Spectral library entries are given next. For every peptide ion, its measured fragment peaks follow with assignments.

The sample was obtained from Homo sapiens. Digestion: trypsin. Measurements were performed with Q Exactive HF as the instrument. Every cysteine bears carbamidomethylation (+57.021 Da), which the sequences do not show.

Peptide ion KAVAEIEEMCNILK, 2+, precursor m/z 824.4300
101.108 = 64 [a1+]
120.081 = 85
129.102 = 999 [y1-H2O+]
130.086 = 61 [y1-NH3+]
147.113 = 302 [y1+]
155.118 = 110
170.920 = 66
171.113 = 80 [int AV]
183.112 = 64 [b2-NH3+]
183.148 = 62
200.138 = 67 [b2+]
209.587 = 56
217.133 = 84
245.126 = 55
260.197 = 251 [y2+]
275.078 = 62 [int CN]
281.197 = 96 [b3-H2O+]
299.208 = 121 [b3+]
350.882 = 56
370.243 = 107 [b4+]
487.319 = 96 [y4+]
499.284 = 102 [b5+]
612.369 = 89 [b6+]
647.359 = 86 [y5+]
742.377 = 90 [b13-H2O++]
777.292 = 70
778.389 = 88 [y6+]
870.455 = 78 [b8+]
890.380 = 68
907.436 = 104 [y7+]
1001.502 = 78 [b9+]
1036.471 = 347 [y8+]
1057.508 = 97
1149.557 = 261 [y9+]
1275.544 = 68
1278.600 = 112 [y10+]
1349.634 = 345 [y11+]
1388.656 = 86 [b12+]
1448.691 = 89 [y12+]
1519.748 = 67 [y13+]
Estimated confidence: confident

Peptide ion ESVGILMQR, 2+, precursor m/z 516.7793
103.594 = 97
106.546 = 78
110.072 = 141
117.602 = 79
120.081 = 475
129.103 = 736
130.086 = 538
132.719 = 83
134.626 = 76
136.076 = 136
136.831 = 76
138.843 = 78
143.119 = 150 [int GI-CO]
147.113 = 605
159.092 = 91
171.077 = 79
171.113 = 96 [int GI]
175.119 = 745 [y1+]
193.097 = 122
199.072 = 152 [b2-H2O+]
203.118 = 154
222.099 = 76
257.113 = 382
260.111 = 90
270.151 = 88
286.152 = 87 [y2-NH3+]
298.139 = 151 [b3-H2O+]
302.031 = 79
303.178 = 81 [y2+]
355.159 = 178 [b4-H2O+]
390.212 = 133
434.218 = 171 [y3+]
461.252 = 91
498.281 = 320
547.302 = 862 [y4+]
660.387 = 128 [y5+]
701.386 = 86
717.408 = 999 [y6+]
816.474 = 129 [y7+]
895.412 = 98
Estimated confidence: confident

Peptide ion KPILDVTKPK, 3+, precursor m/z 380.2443
110.072 = 88
120.081 = 48
128.107 = 55
129.102 = 424 [y1-H2O+]
130.086 = 204 [y1-NH3+]
147.113 = 195 [y1+]
162.091 = 30
173.128 = 999
175.119 = 242
183.149 = 112
201.123 = 214
211.144 = 49
219.149 = 30
226.154 = 47 [b2+]
230.150 = 58
244.166 = 145 [y2+]
252.145 = 36
271.156 = 30
279.662 = 50
281.139 = 37
295.149 = 56
307.144 = 48
312.178 = 114
327.143 = 80
339.239 = 40 [b3+]
355.139 = 148
370.679 = 37
404.251 = 71
412.160 = 74
459.246 = 300
473.304 = 59 [y4+]
495.199 = 91
513.207 = 71
517.310 = 42
541.289 = 48
558.315 = 598
567.354 = 48 [b5+]
630.399 = 35
687.402 = 33 [y6+]
800.478 = 45 [y7+]
Estimated confidence: confident